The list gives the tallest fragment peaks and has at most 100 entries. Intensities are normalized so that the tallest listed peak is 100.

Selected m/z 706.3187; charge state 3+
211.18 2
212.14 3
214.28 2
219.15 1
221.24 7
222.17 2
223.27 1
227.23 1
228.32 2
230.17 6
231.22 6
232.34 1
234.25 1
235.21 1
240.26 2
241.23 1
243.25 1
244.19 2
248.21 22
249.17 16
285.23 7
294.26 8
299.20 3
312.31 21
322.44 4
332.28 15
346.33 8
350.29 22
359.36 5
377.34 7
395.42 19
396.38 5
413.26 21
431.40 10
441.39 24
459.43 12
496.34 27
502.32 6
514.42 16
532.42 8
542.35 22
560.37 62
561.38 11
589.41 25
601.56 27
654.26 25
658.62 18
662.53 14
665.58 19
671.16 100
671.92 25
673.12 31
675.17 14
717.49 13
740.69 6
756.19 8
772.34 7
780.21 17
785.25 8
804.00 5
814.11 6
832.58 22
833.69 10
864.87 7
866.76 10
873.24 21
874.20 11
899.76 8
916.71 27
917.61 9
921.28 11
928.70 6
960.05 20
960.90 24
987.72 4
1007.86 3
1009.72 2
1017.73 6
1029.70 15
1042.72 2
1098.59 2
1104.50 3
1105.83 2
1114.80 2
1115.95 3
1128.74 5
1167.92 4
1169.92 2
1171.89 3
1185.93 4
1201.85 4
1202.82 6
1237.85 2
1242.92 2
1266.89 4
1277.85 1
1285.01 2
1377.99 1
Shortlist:
#1 TPSSWNENPSK[Carbamidomethyl]DQGWGGGR (medium)
#2 TPSSWNENPSKD[Carbamidomethyl]QGWGGGR (very low)
Source protein: Trinucleotide repeat-containing gene 6B protein (TNRC6B, Q9UPQ9)
Position in protein: 718-736
What each peak is (first sequence):
y4: 346.33
y5: 532.42
y6: 589.41
y7: 717.49
y7++: 359.36
y8: 832.58
y9: 1017.73
y10: 1104.50
y11: 1201.85
y11++: 601.56
y12++: 658.62
y14++: 780.21
y15++: 873.24
y17++: 960.05
y18+++: 673.12
y16++ or b8: 916.71
y8 isotope: 833.69

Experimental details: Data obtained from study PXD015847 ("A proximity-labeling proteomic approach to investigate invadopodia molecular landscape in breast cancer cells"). The sample was sourced from Homo sapiens. The sample: strain: MDA-MB-231; material: cells; extract: avidin pulldown of biotinylated proteins. Digestion enzyme: trypsin. Spectra were acquired on LTQ Orbitrap Velos. MS2 resolution: low (0.5 m/z tolerance).